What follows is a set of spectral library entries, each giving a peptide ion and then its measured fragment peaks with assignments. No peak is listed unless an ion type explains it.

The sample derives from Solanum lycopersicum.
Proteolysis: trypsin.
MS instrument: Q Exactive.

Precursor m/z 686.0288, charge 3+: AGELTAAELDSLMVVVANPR
peak_mz 129.0659 relInt 9 ion b2
peak_mz 171.1489 relInt 14 ion VV-CO internal
peak_mz 173.0924 relInt 3 ion TA internal
peak_mz 175.1189 relInt 9 ion y1
peak_mz 187.0720 relInt 2 ion GE internal
peak_mz 199.1442 relInt 10 ion VV internal
peak_mz 215.1389 relInt 3 ion LT internal
peak_mz 230.1133 relInt 3 ion a3
peak_mz 243.1341 relInt 4 ion EL internal
peak_mz 255.1450 relInt 22 ion y2-NH3
peak_mz 258.1083 relInt 24 ion b3
peak_mz 272.1252 relInt 3 ion AAE internal
peak_mz 272.1713 relInt 19 ion y2
peak_mz 298.1411 relInt 3 ion LDS-H2O internal
peak_mz 316.1506 relInt 2 ion LDS internal
peak_mz 343.1978 relInt 3 ion a4
peak_mz 369.1887 relInt 6 ion y3-NH3
peak_mz 371.1935 relInt 6 ion b4
peak_mz 386.2153 relInt 22 ion y3
peak_mz 454.2284 relInt 7 ion b5-H2O
peak_mz 457.2523 relInt 59 ion y4
peak_mz 472.2409 relInt 2 ion b5
peak_mz 525.2667 relInt 7 ion b6-H2O
peak_mz 543.2795 relInt 8 ion b6
peak_mz 556.3209 relInt 93 ion y5
peak_mz 614.3167 relInt 6 ion b7
peak_mz 655.3889 relInt 100 ion y6
peak_mz 725.3533 relInt 4 ion b8-H2O
peak_mz 743.3526 relInt 14 ion b8
peak_mz 754.4567 relInt 66 ion y7
peak_mz 838.4312 relInt 3 ion b9-H2O
peak_mz 856.4412 relInt 11 ion b9
peak_mz 885.4984 relInt 38 ion y8
peak_mz 971.4713 relInt 10 ion b10
peak_mz 998.5795 relInt 3 ion y9
peak_mz 1040.4797 relInt 17 ion b11-H2O
peak_mz 1058.5040 relInt 12 ion b11
peak_mz 1153.5746 relInt 10 ion b12-H2O
peak_mz 1171.5887 relInt 11 ion b12
peak_mz 1200.6456 relInt 9 ion y11
peak_mz 1302.6357 relInt 7 ion b13
Match probability: 99%

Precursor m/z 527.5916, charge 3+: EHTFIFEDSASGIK
peak_mz 110.0717 relInt 15 ion imm(H)
peak_mz 120.0811 relInt 100 ion imm(F)
peak_mz 129.1028 relInt 16 ion y1-H2O
peak_mz 130.0857 relInt 6 ion y1-NH3
peak_mz 147.1127 relInt 13 ion y1
peak_mz 239.1117 relInt 2 ion a2
peak_mz 249.0983 relInt 7 ion b2-H2O
peak_mz 249.1214 relInt 5 ion TF internal
peak_mz 260.1989 relInt 3 ion y2
peak_mz 267.1092 relInt 16 ion b2
peak_mz 277.1206 relInt 2 ion FE internal
peak_mz 317.2183 relInt 11 ion y3
peak_mz 350.1453 relInt 15 ion b3-H2O
peak_mz 362.2047 relInt 2 ion TFI internal
peak_mz 368.1576 relInt 12 ion b3
peak_mz 392.1469 relInt 2 ion FED internal
peak_mz 404.2501 relInt 14 ion y4
peak_mz 475.2868 relInt 7 ion y5
peak_mz 497.2169 relInt 13 ion b4-H2O
peak_mz 515.2215 relInt 16 ion b4
peak_mz 562.3202 relInt 15 ion y6
peak_mz 600.3157 relInt 3 ion a5
peak_mz 610.2996 relInt 9 ion b5-H2O
peak_mz 628.3098 relInt 17 ion b5
peak_mz 677.3484 relInt 30 ion y7
peak_mz 788.3843 relInt 8 ion y8-H2O
peak_mz 806.3895 relInt 15 ion y8
Match probability: 99%

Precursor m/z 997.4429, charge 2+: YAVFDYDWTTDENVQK
peak_mz 120.0808 relInt 11 ion imm(F)
peak_mz 129.1026 relInt 3 ion y1-H2O
peak_mz 130.0859 relInt 4 ion y1-NH3
peak_mz 136.0755 relInt 29 ion imm(Y)
peak_mz 143.1177 relInt 2 ion AV-CO internal
peak_mz 147.1126 relInt 7 ion y1
peak_mz 159.0915 relInt 6 ion imm(W)
peak_mz 171.1125 relInt 2 ion AV internal
peak_mz 207.1129 relInt 26 ion a2
peak_mz 219.1499 relInt 7 ion VF-CO internal
peak_mz 235.1078 relInt 100 ion b2
peak_mz 244.0935 relInt 8 ion EN internal
peak_mz 247.1435 relInt 4 ion VF internal
peak_mz 251.1031 relInt 10 ion DY-CO internal
peak_mz 257.1613 relInt 9 ion y2-H2O
peak_mz 258.1446 relInt 8 ion y2-NH3
peak_mz 263.1031 relInt 3 ion FD internal
peak_mz 275.1720 relInt 10 ion y2
peak_mz 279.0991 relInt 7 ion DY internal
peak_mz 334.1758 relInt 32 ion b3
peak_mz 362.1717 relInt 13 ion VFD internal
peak_mz 374.2390 relInt 3 ion y3
peak_mz 394.1254 relInt 3 ion DYD internal
peak_mz 488.2827 relInt 15 ion y4
peak_mz 541.1921 relInt 4 ion FDYD internal
peak_mz 596.2662 relInt 4 ion b5
peak_mz 599.3138 relInt 3 ion y5-H2O
peak_mz 617.3238 relInt 9 ion y5
peak_mz 732.3524 relInt 11 ion y6
peak_mz 833.3972 relInt 20 ion y7
peak_mz 934.4466 relInt 28 ion y8
peak_mz 1120.5275 relInt 26 ion y9
peak_mz 1235.5548 relInt 26 ion y10
peak_mz 1398.6077 relInt 17 ion y11
peak_mz 1513.6555 relInt 17 ion y12
peak_mz 1660.7272 relInt 12 ion y13
peak_mz 1661.7325 relInt 14 ion y13 13C
Match probability: 99%

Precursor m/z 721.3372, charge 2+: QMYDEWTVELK
peak_mz 129.1024 relInt 56 ion y1-H2O
peak_mz 130.0865 relInt 20 ion y1-NH3
peak_mz 136.0758 relInt 100 ion imm(Y)
peak_mz 147.1128 relInt 35 ion y1
peak_mz 159.0917 relInt 12 ion imm(W)
peak_mz 173.1282 relInt 9 ion TV-CO internal
peak_mz 201.1238 relInt 7 ion TV internal
peak_mz 217.0811 relInt 4 ion DE-CO internal
peak_mz 232.1115 relInt 24 ion a2
peak_mz 242.0955 relInt 20 ion b2-H2O
peak_mz 242.1867 relInt 8 ion y2-H2O
peak_mz 245.0751 relInt 14 ion DE internal
peak_mz 260.1071 relInt 14 ion b2
peak_mz 260.1971 relInt 38 ion y2
peak_mz 279.0980 relInt 25 ion YD internal
peak_mz 330.1653 relInt 10 ion TVE internal
peak_mz 371.2289 relInt 21 ion y3-H2O
peak_mz 389.2401 relInt 20 ion y3
peak_mz 405.1596 relInt 4 ion b3-H2O
peak_mz 406.1452 relInt 9 ion b3-NH3
peak_mz 408.1407 relInt 11 ion YDE internal
peak_mz 423.1705 relInt 4 ion b3
peak_mz 488.3087 relInt 16 ion y4
peak_mz 516.2478 relInt 8 ion EWTV internal
peak_mz 520.1879 relInt 7 ion b4-H2O
peak_mz 521.1729 relInt 12 ion b4-NH3
peak_mz 532.2017 relInt 4 ion DEWT internal
peak_mz 589.3574 relInt 28 ion y5
peak_mz 649.2343 relInt 10 ion b5-H2O
peak_mz 650.2203 relInt 8 ion b5-NH3
peak_mz 712.3311 relInt 27 ion precursor-H2O^2+
peak_mz 775.4377 relInt 21 ion y6
peak_mz 886.4727 relInt 9 ion y7-H2O
peak_mz 904.4788 relInt 22 ion y7
peak_mz 936.3511 relInt 16 ion b7-H2O
peak_mz 1001.4973 relInt 4 ion y8-H2O
peak_mz 1019.5005 relInt 31 ion y8
peak_mz 1035.4169 relInt 4 ion b8-H2O
peak_mz 1164.4646 relInt 16 ion b9-H2O
peak_mz 1182.5665 relInt 34 ion y9
Match probability: 99%